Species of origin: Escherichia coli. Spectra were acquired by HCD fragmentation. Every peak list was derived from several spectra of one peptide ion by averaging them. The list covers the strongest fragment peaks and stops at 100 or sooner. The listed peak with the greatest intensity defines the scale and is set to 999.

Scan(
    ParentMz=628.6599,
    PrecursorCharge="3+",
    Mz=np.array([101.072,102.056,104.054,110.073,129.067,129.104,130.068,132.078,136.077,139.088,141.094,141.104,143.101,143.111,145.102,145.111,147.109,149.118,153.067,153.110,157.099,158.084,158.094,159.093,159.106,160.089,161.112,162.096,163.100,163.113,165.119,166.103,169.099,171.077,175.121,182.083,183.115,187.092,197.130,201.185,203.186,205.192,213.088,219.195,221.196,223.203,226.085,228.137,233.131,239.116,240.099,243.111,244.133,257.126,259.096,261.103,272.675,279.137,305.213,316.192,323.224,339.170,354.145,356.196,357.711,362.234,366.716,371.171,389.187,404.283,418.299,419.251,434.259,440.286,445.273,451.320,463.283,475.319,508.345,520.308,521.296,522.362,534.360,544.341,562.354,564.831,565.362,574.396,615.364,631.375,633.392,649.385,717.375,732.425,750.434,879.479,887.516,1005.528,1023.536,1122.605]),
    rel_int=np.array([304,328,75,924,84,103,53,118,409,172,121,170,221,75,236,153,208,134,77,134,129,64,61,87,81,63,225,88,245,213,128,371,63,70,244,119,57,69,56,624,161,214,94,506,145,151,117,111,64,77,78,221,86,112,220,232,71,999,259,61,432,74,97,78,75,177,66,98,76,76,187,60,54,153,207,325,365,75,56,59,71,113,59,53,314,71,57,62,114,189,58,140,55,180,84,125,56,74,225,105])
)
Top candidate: (+304.21)-GTVSTESGVLNQQPY
Confidence: very high
Modifications: an iTRAQ 8-plex tag on the N-terminus
Protein: Peroxiredoxin OsmC (osmC, P0C0L2)
Protein positions: 20-34
Taxon: Escherichia coli
Fragment assignments:
- 101.072: imm(Q)
- 102.056: imm(E)
- 136.077: imm(Y)
- 182.083: y1
- 244.133: SGV internal
- 279.137: y2
- 305.213: tag ion
- 356.196: LNQ internal
- 362.234: b1
- 371.171: NQQ internal
- 389.187: y3-H2O
- 445.273: b2-H2O
- 463.283: b2
- 534.360: a3
- 544.341: b3-H2O
- 562.354: b3
- 631.375: b4-H2O
- 649.385: b4
- 732.425: b5-H2O
- 750.434: b5
- 879.479: b6
- 1023.536: b8
- 1122.605: b9